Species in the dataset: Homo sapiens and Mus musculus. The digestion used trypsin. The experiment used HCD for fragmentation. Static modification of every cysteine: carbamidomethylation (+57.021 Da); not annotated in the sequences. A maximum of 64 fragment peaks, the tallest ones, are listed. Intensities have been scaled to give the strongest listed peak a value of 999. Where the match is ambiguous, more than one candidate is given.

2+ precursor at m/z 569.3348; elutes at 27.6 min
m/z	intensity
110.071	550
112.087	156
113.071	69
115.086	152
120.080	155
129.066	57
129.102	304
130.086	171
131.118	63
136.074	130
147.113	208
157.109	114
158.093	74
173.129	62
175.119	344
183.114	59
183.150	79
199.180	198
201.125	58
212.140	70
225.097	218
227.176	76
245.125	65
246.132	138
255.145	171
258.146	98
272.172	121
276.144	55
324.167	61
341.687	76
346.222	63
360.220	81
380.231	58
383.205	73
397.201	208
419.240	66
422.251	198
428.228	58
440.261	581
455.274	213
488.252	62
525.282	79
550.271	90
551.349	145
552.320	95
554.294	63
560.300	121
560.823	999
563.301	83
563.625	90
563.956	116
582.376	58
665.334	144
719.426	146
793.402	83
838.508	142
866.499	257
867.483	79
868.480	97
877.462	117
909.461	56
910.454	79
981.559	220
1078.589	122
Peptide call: RLAQIHFPR - secure, 99%
Modified residues: none; Formula: C52H84N18O11; Calculated monoisotopic mass: 1136.6567 Da; Mass error: -1.4 ppm; Cleavages seen: 6 of 8; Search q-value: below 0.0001; Measured neutral mass: 1136.655 Da; Order not fixed by the main ion series: A3-I5
Peak identities:
ion	m/z
p-NH3²⁺	560.82
imm H	110.07
y1	175.12
b7	866.50
y8	981.56
y2-NH3	255.15
imm R-NH3	112.09
imm F	120.08
b6	719.43
a7	838.51
y2	272.17
y1-H2O	157.11
y7	868.48
b6²⁺	360.22
y1-NH3	158.09
y3	419.24
b5	582.38